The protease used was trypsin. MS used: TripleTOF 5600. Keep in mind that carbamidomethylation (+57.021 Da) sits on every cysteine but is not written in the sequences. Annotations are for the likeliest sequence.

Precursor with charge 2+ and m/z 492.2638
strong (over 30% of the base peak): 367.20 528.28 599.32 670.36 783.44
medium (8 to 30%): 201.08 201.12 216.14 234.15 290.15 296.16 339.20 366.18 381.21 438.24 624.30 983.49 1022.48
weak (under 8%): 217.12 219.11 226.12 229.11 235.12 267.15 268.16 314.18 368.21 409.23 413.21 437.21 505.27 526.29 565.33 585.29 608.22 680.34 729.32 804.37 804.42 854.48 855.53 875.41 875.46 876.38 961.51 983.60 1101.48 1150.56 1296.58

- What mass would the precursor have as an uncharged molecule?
  Mass (neutral) 982.513 Da, computed as (m/z − 1.00728) × 2.

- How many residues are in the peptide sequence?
  Length: 9 residues.

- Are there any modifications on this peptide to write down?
  Negative.

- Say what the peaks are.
  234.15 y2 +SK
381.21 y3 +F
528.28 y4 +F
599.32 y5 +A
670.36 y6 +A
783.44 y7 +L
854.48 y8 +A
201.08 b2 +EA
296.16 b3-H2O
367.20 b4-H2O
438.24 b5-H2O
219.11 AF internal
290.15 AAF internal
366.18 AFF internal

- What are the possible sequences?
  * EALAAFFSK, probability 99%